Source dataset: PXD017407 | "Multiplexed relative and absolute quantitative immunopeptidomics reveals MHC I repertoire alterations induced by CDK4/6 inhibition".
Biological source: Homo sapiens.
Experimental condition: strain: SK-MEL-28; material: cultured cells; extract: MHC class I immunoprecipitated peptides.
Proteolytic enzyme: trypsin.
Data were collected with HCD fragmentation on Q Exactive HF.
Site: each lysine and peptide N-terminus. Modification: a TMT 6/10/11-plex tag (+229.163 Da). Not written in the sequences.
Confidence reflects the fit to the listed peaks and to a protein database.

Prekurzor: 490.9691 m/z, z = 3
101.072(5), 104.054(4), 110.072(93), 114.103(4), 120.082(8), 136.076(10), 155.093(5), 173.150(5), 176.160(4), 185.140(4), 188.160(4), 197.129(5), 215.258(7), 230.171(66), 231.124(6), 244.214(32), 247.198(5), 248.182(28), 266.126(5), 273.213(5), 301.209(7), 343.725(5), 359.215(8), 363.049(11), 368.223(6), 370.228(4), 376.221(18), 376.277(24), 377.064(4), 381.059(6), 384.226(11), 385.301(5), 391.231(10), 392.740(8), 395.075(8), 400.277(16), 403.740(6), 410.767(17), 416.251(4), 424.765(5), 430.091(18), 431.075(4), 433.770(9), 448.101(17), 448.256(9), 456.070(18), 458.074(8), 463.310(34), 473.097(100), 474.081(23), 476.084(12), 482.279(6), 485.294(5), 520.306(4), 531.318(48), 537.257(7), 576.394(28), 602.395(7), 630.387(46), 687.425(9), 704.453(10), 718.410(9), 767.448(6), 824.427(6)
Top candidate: AVMVHQLSK (confident, 99%)
Modified residues: only the fixed ones | Calculated monoisotopic mass: 1469.8794 Da | Mass error: +4.1 ppm | Protein: Catenin beta-1 (CTNNB1, P35222) | Protein positions: 172-180 | Precursor neutral mass: 1469.885 Da | Specificity: one end was not made by the enzyme
Identified fragments:
101.072  imm Q
104.054  imm M
110.072  imm H
230.171  intact tag
273.213  a1+
301.209  b1+
343.725  y4-H2O++
376.277  y1+
384.226  b5++
400.277  b2+
448.256  b6++
463.310  y2+
485.294  p-NH3+++
531.318  b3+
576.394  y3+
602.395  a4+
630.387  b4+
687.425  y4-NH3+
704.453  y4+
767.448  b5+